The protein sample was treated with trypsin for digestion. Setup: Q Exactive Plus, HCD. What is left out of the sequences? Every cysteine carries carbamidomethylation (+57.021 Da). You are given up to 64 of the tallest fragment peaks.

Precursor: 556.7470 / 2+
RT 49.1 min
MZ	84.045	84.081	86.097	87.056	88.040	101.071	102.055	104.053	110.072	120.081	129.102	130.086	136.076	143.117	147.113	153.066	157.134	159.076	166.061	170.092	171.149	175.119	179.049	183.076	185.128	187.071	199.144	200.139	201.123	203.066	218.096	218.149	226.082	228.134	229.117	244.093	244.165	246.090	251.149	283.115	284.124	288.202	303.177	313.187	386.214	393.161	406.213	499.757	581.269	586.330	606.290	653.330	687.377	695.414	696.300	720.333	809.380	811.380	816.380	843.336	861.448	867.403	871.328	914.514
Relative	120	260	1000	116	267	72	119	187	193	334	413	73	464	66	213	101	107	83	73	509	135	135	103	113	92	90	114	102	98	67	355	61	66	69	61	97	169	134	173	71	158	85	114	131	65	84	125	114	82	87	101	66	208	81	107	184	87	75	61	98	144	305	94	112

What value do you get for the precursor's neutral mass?
Neutral mass: 1111.479 Da; formula: (m/z − 1.00728) × 2.

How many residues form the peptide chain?
10 residues in total.

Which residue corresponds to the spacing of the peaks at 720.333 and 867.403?
Delta = 147.070; match: phenylalanine (F) (residue mass 147.068).

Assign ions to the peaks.
84.045: imm E-H2O
84.081: imm K-NH3
87.056: a1
102.055: imm E
104.053: imm M
120.081: imm F
129.102: y1-H2O
130.086: y1-NH3
147.113: y1
200.139: y2-H2O
201.123: y2-NH3
218.096: a2
218.149: y2
246.090: b2
393.161: b3
406.213: y4
606.290: y6
720.333: y7
867.403: y8

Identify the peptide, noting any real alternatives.
1. NMFNAEGMAK - confident, 99%